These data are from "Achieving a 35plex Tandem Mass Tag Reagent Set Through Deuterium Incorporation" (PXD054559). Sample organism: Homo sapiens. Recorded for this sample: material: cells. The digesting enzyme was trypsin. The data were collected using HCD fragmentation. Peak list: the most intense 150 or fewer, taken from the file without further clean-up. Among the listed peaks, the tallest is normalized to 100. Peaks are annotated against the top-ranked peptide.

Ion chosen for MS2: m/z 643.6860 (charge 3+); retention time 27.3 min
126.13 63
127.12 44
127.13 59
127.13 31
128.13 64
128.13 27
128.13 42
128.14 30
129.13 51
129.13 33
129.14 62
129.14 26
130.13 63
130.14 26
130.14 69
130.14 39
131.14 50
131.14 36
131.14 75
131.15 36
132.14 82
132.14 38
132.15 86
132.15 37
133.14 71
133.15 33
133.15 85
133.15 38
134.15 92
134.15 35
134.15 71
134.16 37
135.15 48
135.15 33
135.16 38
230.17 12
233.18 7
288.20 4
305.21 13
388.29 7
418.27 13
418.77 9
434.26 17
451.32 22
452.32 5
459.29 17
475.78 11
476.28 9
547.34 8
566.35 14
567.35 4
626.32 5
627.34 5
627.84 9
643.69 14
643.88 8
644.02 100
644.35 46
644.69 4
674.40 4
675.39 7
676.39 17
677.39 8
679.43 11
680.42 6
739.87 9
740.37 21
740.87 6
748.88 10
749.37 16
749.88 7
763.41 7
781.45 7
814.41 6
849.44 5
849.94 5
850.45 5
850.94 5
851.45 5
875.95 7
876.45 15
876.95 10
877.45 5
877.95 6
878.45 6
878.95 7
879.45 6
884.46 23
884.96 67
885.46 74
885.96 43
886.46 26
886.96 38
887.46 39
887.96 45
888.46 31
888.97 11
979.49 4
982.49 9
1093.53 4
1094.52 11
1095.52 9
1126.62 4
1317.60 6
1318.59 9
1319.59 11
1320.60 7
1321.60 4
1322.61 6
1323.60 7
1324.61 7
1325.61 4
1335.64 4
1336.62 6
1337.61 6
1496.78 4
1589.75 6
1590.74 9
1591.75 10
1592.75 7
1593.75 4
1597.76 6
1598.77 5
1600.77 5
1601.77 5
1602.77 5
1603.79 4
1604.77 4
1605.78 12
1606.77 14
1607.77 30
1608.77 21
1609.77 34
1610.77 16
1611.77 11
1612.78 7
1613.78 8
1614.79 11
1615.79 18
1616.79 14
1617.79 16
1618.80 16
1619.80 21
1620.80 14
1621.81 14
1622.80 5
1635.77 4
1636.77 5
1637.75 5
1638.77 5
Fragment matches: 451.32 [y1], 566.35 [y2], 679.43 [y3], 418.27 [y4^2+], 475.78 [y5^2+], 627.34 [y8^2+], 434.26 [b1], 547.34 [b2], 676.39 [b3], 763.41 [b4], 979.49 [b6], 1094.52 [b7], 739.87 [b10^2+], 643.69 [prec^3+], 305.21 [whole tag], 126.13 [reporter ion], 127.12 [reporter ion], 127.13 [reporter ion], 127.13 [reporter ion], 128.13 [reporter ion], 128.13 [reporter ion], 128.13 [reporter ion], 128.14 [reporter ion], 129.13 [reporter ion], 129.13 [reporter ion], 129.14 [reporter ion], 129.14 [reporter ion], 130.13 [reporter ion], 130.14 [reporter ion], 130.14 [reporter ion], 130.14 [reporter ion], 131.14 [reporter ion], 131.14 [reporter ion], 131.14 [reporter ion], 131.15 [reporter ion], 132.14 [reporter ion], 132.14 [reporter ion], 132.15 [reporter ion], 132.15 [reporter ion], 133.14 [reporter ion], 133.15 [reporter ion], 133.15 [reporter ion], 133.15 [reporter ion], 134.15 [reporter ion], 134.15 [reporter ion], 134.15 [reporter ion], 134.16 [reporter ion], 135.15 [reporter ion], 135.15 [reporter ion], 135.16 [reporter ion], 418.77 [y4^2+ iso1], 452.32 [y1 iso1], 476.28 [y5^2+ iso1], 567.35 [y2 iso1], 677.39 [b3 iso1], 1095.52 [b7 iso1]
Sequence: [+304.2071]-ELESSEDRLDK[+304.2071] - 99%
PTMs: a TMTpro tag on the N-terminus and a TMTpro tag on K11
Formula: C69[13C]14H139N17[15N]4O30
Monoisotopic mass: 1928.0348 Da
Precursor error: +0.7 ppm
Share of listed intensity explained: 61%
Cleavages seen: 9 of 10
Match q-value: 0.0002
Taxon: Homo sapiens
Observed mass: 1928.036 Da